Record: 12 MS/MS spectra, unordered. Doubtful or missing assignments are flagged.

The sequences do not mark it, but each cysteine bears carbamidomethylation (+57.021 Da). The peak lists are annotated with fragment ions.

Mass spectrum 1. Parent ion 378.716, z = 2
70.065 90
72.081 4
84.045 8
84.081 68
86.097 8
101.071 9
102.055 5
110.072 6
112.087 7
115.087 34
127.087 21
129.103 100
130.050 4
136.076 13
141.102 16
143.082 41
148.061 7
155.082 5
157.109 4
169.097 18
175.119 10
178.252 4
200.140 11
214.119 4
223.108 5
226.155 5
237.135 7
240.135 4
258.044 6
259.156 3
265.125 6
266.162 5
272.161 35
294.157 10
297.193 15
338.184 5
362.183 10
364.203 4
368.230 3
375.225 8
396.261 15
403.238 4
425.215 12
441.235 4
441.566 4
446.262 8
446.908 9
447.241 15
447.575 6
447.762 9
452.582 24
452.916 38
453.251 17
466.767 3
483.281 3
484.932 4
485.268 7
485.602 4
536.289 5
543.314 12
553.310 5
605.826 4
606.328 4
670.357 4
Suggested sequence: none found

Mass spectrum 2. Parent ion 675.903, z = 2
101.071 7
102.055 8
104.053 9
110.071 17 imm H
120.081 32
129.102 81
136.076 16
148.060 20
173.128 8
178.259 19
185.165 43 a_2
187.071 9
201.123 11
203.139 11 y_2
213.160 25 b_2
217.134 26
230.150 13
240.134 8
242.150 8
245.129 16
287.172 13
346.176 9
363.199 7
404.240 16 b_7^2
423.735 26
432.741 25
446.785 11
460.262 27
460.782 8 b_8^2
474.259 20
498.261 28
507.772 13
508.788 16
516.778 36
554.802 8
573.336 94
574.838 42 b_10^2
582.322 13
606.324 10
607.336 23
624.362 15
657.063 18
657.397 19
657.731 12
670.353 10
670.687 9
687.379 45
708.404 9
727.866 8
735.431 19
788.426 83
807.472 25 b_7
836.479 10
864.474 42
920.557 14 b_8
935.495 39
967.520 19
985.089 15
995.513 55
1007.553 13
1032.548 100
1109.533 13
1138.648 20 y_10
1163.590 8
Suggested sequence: LVTKIDHILDAL
Confidence: low

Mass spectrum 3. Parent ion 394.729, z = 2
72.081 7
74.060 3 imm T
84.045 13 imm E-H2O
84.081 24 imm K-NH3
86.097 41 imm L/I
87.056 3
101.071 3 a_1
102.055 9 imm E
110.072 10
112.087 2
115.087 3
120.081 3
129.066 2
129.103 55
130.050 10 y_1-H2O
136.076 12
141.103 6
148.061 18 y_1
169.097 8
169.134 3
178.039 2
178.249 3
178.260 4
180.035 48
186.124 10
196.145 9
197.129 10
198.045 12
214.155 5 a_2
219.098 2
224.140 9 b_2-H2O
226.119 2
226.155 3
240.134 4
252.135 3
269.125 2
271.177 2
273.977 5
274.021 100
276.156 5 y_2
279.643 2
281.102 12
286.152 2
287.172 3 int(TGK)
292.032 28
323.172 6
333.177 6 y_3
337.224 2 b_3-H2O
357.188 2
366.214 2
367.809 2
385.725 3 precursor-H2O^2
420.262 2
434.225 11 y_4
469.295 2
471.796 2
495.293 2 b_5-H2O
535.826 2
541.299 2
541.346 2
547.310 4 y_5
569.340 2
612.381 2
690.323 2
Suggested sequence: QLITGKE
Confidence: high
Formula: C34H61N9O12
Bonds covered: 5 of 6
Stretches of unproven order: Q1-L2

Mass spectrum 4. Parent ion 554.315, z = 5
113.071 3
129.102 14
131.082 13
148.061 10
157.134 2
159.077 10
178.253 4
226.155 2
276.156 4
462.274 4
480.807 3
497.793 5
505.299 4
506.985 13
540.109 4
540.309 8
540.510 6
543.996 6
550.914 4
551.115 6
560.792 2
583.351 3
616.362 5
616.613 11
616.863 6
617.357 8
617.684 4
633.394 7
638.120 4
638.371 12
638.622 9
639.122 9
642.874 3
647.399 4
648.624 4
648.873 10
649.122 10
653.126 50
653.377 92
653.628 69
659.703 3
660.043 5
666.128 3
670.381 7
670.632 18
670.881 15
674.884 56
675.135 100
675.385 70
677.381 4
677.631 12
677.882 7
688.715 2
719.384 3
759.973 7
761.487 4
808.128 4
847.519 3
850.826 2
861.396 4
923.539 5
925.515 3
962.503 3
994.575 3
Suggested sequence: unassigned

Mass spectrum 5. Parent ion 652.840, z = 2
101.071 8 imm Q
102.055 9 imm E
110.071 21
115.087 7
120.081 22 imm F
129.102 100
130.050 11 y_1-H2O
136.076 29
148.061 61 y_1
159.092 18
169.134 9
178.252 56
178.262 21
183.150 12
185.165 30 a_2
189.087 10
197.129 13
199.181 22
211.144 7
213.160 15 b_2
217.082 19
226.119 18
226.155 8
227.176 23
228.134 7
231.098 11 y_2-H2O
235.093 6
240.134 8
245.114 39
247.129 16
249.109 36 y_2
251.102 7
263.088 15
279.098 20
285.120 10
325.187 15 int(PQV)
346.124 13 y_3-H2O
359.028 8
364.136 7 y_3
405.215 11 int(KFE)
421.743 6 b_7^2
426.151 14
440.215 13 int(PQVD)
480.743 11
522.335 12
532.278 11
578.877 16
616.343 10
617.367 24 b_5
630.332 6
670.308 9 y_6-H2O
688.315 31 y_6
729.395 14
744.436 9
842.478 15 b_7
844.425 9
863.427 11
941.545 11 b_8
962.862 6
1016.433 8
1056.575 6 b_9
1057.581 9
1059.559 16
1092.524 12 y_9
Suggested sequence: IVKFEPQVDTE
Confidence: very high
Formula: C59H93N13O20
Bonds covered: 6 of 10
Stretches of unproven order: I1-V2, K3-E5, P6-Q7

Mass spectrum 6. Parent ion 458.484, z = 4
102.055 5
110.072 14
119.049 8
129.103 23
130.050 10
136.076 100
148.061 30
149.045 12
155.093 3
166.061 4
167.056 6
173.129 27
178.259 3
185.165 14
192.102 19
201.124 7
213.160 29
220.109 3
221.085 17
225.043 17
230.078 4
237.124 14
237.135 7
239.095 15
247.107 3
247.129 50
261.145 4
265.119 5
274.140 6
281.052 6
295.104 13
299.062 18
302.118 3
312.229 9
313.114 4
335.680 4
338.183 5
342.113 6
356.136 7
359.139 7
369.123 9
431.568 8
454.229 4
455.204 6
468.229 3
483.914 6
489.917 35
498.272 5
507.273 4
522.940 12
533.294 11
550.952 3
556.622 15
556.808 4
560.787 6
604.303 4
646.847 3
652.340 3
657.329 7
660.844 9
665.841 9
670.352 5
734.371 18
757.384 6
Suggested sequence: unidentified

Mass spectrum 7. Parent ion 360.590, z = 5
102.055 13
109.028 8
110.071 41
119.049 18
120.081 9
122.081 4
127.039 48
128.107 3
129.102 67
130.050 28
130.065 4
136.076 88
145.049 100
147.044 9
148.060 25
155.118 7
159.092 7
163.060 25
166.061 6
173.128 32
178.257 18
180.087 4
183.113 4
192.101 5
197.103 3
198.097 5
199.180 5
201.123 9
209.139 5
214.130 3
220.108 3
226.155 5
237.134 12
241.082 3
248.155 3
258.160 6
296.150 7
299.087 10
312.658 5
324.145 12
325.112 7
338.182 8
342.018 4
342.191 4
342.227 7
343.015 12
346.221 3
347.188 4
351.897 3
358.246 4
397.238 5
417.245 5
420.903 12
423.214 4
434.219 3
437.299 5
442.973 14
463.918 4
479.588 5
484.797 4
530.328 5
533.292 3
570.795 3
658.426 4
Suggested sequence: no peptide assigned

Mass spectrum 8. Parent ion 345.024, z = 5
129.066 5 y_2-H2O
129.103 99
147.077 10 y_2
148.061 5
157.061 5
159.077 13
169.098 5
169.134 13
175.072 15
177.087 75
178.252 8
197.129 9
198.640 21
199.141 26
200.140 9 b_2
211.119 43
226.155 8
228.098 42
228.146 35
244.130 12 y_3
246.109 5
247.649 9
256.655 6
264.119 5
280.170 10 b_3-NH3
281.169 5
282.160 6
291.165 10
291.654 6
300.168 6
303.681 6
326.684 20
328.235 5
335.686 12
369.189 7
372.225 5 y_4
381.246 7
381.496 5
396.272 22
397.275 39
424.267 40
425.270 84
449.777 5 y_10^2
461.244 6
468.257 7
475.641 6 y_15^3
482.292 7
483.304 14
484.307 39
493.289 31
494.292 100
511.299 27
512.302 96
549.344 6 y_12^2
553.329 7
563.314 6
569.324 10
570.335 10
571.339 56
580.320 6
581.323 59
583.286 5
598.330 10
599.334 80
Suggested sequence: AKPKAKKAGAAKAKKPAG
Confidence: high
Formula: C77H141N25O19
Bonds covered: 7 of 17
Stretches of unproven order: A1-K2, K4-K6, K7-A8, G9-K14, A17-G18

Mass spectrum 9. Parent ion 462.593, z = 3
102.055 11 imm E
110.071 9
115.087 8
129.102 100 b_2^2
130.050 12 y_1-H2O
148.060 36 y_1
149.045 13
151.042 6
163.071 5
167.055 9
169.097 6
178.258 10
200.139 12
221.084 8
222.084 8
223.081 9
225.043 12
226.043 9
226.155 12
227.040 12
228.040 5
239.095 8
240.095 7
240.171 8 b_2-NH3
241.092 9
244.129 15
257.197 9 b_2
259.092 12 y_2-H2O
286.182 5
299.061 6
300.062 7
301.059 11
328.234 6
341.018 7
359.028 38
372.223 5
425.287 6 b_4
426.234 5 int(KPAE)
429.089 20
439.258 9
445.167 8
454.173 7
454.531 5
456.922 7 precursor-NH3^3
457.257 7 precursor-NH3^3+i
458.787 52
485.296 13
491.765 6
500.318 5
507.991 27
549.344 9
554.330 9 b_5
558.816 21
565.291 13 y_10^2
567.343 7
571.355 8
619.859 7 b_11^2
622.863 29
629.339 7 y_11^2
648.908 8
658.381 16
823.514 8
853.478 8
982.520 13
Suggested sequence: KKPAEKKPTTEE
Confidence: high
Formula: C60H104N16O21
Bonds covered: 5 of 11
Stretches of unproven order: P3-A4, K6-E11

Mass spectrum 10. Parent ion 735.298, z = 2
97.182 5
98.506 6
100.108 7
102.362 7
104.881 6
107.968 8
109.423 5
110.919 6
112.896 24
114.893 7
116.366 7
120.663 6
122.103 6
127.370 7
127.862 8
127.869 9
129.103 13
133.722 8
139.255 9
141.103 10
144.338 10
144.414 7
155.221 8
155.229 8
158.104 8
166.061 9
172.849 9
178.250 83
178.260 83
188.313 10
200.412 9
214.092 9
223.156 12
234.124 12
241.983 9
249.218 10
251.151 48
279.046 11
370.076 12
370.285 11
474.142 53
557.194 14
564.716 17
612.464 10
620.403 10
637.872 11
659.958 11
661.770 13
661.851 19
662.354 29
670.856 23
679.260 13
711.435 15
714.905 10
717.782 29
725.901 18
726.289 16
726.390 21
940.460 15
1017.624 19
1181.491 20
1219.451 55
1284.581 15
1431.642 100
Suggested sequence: no peptide assigned

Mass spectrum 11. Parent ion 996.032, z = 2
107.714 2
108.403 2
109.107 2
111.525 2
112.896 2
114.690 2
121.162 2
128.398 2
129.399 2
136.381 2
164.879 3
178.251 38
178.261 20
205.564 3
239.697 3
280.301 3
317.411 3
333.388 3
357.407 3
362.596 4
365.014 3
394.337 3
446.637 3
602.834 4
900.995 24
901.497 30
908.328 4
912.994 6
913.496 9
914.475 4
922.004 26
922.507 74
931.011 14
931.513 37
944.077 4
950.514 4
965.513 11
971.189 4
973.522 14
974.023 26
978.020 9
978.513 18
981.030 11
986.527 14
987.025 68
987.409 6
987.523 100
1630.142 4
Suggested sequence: unidentified

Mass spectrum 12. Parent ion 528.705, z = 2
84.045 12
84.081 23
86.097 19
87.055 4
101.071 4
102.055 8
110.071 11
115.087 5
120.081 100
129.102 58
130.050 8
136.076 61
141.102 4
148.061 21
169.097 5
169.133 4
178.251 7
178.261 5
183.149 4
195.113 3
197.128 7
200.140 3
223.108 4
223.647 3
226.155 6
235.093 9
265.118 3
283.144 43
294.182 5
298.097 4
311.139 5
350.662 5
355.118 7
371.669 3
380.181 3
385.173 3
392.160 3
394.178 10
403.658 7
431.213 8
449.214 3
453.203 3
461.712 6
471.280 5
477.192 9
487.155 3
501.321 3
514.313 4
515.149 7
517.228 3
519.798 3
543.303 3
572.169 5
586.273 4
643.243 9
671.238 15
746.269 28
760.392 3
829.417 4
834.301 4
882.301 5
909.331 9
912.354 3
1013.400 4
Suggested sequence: unassigned

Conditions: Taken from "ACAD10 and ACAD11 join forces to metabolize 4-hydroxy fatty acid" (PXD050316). The sample originates from Homo sapiens. HA/SBP-tagged ACAD10 affinity-purified from HepG2 lysate with anti-HA or streptavidin beads; S-Trap digestion with trypsin/LysC; nano-LC reversed-phase C18 gradient; Orbitrap Fusion Lumos DDA with HCD, Orbitrap MS1/MS2; Proteome Discoverer Sequest search. Experimental condition: material: cell lysate affinity pull-down; extract: anti-HA pull-down. Acquisition details: instrument Orbitrap Fusion Lumos, fragmentation HCD.